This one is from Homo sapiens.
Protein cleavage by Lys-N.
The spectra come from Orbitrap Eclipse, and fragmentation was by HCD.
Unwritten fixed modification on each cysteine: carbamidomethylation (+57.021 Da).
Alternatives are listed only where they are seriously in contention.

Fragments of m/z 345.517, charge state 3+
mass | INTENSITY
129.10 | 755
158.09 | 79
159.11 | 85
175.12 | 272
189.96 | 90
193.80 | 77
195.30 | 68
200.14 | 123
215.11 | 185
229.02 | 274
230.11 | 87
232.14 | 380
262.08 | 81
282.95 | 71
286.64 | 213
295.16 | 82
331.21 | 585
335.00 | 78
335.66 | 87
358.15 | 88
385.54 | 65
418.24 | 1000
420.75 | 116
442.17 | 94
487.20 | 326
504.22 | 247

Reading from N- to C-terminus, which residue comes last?
It is arginine (R).

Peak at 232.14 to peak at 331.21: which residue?
A difference of 99.07 is observed; it matches valine (V), residue mass 99.07.

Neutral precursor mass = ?
1033.529 Da, the result of (m/z minus 1.00728) times 3.

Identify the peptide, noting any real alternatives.
KTCNISVGR
Certainty: secure, 99%

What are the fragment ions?
mz,ion
158.09,y1-NH3
175.12,y1
215.11,y2-NH3
232.14,y2
262.08,internal-TC
331.21,y3
418.24,y4
487.20,b4-NH3
504.22,b4